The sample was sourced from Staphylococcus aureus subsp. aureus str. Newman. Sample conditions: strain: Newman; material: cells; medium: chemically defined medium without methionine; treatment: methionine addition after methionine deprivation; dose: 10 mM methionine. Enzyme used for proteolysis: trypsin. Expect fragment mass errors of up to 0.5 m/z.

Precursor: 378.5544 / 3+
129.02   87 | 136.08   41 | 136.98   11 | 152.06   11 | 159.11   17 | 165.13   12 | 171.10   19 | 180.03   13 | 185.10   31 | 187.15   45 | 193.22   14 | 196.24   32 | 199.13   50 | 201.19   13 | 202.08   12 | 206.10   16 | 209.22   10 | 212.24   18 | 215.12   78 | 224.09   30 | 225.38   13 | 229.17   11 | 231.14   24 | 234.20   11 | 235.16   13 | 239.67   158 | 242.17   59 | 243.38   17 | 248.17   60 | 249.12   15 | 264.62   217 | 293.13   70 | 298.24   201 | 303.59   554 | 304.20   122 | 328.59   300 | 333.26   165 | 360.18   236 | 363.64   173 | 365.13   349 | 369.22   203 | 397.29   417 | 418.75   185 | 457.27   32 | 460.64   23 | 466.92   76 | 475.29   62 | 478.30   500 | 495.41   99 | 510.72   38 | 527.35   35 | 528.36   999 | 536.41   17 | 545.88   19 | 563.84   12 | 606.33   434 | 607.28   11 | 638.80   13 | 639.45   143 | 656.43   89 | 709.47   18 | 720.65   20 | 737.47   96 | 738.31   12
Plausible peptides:
1. HGGILQMVLR(+10) (very strong, 99%)
Modified residues: a heavy SILAC label on R10; Calculated mass: 1132.6415 Da; Share of listed intensity explained: 75%; Cleavages seen: 6 of 9; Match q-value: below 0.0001; Precursor neutral mass: 1132.641 Da
Peaks accounted for: y4 at 528.36, b6(2+) at 303.59, b5 at 478.30, b6 at 606.33, y3 at 397.29, b4 at 365.13, y5(2+) at 328.59, b7-H2O(2+) at 360.18, y4(2+) at 264.62, b7(2+) at 369.22, y2 at 298.24, b8(2+) at 418.75, b5(2+) at 239.67, b7 at 737.47, y5 at 656.43, b9(2+) at 475.29, y3(2+) at 199.13, y1 at 185.10, a3 at 224.09, b7+i at 738.31, b6+i at 607.28